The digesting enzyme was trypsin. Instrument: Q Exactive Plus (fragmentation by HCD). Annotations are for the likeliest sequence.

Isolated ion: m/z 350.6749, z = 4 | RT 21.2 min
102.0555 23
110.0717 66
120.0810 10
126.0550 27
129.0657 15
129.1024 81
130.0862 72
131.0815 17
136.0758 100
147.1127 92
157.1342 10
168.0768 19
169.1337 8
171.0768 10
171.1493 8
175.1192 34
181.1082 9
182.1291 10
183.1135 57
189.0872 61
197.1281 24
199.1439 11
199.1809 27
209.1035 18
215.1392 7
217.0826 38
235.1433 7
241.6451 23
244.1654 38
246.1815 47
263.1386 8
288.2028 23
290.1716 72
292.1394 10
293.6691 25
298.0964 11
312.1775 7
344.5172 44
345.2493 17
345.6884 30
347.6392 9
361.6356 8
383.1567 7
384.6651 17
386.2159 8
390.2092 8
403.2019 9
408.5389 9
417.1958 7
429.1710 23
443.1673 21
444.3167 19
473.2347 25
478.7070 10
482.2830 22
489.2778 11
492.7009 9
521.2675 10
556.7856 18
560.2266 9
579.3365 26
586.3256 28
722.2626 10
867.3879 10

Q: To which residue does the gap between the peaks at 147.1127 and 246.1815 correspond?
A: Delta = 99.0688; match: valine (V) (residue mass 99.0684).

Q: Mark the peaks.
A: y1 147.1127; y2 246.1815; y3 345.2493; y4 444.3167; y8^2+ 521.2675; y9^2+ 556.7856; y1-18 129.1024; y1-17 130.0862; a2 131.0815; internal C(+57.02)HYV 560.2266; immonium E 102.0555; immonium H 110.0717; immonium Y 136.0758

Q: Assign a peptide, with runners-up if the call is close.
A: ASEAHC(+57.02)HYVVVK (prob. 0.99)

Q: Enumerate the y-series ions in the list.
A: y1, y2, y3, y4, y8 and y9.

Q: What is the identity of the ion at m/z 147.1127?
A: The peak at m/z 147.1127 is y1: the last residue (K), charge 1+.

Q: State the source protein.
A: Peroxisomal acyl-coenzyme A oxidase 1 (ACOX1, Q15067), residues 526 to 537.

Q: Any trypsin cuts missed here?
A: No site was missed.